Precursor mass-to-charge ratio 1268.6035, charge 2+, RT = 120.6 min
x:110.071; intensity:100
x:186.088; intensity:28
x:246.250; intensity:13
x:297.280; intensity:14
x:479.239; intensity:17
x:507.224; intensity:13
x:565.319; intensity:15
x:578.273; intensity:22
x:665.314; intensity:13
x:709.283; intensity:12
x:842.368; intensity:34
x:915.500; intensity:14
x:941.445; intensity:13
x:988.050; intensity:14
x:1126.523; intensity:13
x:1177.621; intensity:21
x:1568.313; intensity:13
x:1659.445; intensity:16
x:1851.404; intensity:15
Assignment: ANPSHASLYNALQDVLHSVQGEAD [90%]
Mods: none
Mass error: -2.6 ppm
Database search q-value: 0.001
Order taken from the database: A1-N2, P3-H5, S7-Y9, N10-A11, L12-L16, H17-D24
Annotation: imm. H at 110.071 | b2 at 186.088 | a5 at 479.239 | b5 at 507.224 | b6 at 578.273 | y8 at 842.368 | b9 at 941.445 | b11 at 1126.523

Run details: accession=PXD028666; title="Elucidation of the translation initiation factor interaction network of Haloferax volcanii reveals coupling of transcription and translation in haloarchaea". This one is from Haloferax volcanii. Recorded for this sample: material: cytoplasmic extract, nickel affinity eluate; extract: His6-tag co-affinity isolation, tryptic digest. Protein digestion was performed with trypsin. Data were collected with HCD fragmentation on LTQ Orbitrap Velos.